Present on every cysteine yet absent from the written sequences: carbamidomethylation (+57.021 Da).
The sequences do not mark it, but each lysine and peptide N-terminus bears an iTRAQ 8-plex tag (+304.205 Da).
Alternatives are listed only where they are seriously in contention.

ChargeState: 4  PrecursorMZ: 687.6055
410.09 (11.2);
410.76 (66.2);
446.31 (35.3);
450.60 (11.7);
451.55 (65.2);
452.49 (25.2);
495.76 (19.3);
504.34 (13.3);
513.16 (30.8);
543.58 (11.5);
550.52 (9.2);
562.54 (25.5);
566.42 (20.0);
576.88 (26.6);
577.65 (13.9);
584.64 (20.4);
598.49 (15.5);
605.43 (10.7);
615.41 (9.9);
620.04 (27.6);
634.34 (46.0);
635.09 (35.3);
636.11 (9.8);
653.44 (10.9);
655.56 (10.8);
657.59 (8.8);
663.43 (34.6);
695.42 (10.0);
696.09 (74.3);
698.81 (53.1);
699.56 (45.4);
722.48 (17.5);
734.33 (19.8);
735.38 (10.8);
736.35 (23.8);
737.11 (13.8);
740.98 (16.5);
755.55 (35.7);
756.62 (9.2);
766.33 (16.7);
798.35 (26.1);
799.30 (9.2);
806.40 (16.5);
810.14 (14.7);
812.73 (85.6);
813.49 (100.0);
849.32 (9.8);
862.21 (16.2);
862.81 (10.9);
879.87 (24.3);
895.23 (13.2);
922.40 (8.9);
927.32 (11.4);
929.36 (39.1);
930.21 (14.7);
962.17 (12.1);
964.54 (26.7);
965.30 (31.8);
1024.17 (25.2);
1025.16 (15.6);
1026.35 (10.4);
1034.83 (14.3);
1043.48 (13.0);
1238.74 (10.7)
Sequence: M(+15.99)NLSEEVDLEDYVARPDK
Estimated confidence: very high
Monoisotopic mass: 2746.3945 Da
Mass error: -0.6 ppm
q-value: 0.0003
Source protein: 26S proteasome regulatory subunit 6B (Psmc4, Q63570)
Precursor neutral mass: 2746.393 Da
Order not fixed by the main ion series: M1-E5, V7-D8, D11-V13, P16-D17
Interpreted peaks: 451.55 [y1], 698.81 [y9^2], 929.36 [b13^2], 755.55 [y10^2], 663.43 [y3], 965.30 [b14^2], 566.42 [y2 or b2], 766.33 [b4 or y17^3], 740.98 [b10^2], 1043.48 [b15^2], 927.32 [y13^2], 862.81 [y12^2], 1238.74 [b8]

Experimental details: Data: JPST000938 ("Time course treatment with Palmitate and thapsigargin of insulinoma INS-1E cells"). Sample origin: Rattus rattus. Experimental condition: material: INS-1E insulinoma cells; strain: INS-1E. Proteins were proteolysed with trypsin. Spectra from LTQ Orbitrap Velos, fragmentation method CID. Fragment tolerance: 0.5 m/z.